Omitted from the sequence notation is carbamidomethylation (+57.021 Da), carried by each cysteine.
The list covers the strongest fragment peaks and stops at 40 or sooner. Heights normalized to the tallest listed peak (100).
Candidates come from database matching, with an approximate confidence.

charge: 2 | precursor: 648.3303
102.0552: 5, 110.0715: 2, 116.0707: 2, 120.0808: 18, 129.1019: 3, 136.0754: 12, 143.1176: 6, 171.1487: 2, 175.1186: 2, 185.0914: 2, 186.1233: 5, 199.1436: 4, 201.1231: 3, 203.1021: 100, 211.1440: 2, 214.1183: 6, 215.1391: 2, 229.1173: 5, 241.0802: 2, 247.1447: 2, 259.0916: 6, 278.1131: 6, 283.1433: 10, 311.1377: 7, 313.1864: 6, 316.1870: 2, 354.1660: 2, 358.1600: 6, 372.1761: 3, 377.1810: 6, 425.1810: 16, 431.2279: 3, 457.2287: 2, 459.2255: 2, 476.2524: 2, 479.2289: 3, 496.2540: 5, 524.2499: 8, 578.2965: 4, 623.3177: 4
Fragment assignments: y2 +PS at 203.10; y3 +L at 316.19; b2 +FY at 311.14; b3 +N at 425.18; b4 +V at 524.25; b5 +V at 623.32; y2-H2O at 185.09; a2 at 283.14; a4 at 496.25; VV-CO internal at 171.15; NV-CO internal at 186.12; VV internal at 199.14; VE-CO internal at 201.12; LP internal at 211.14; NV internal at 214.12; VE internal at 229.12; EE-H2O internal at 241.08; EE internal at 259.09; YN internal at 278.11; NVV internal at 313.19; EEL-H2O internal at 354.17; VEE internal at 358.16; EEL internal at 372.18; YNV internal at 377.18; VVEE internal at 457.23; YNVV internal at 476.25; imm E at 102.06; imm F at 120.08; imm Y at 136.08
Best candidate: FYNVVVEELPS
Assignment confidence: high
Not ruled out: none found
Theoretical neutral mass: 1294.6445 Da
Error: +1.2 ppm
Intensity explained: 90%
Backbone bonds with an ion: 6 of 10
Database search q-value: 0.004
Measured neutral mass: 1294.646 Da
Order not shown by the fragments: F1-Y2, V6-E8, P10-S11

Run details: Organism of origin: Arabidopsis thaliana. Recorded for this sample: genotype: FER-GFP transgenic; treatment: FER-GFP pull-down. Digestion enzyme: trypsin. Fragmentation by HCD; spectra measured on Q Exactive Plus.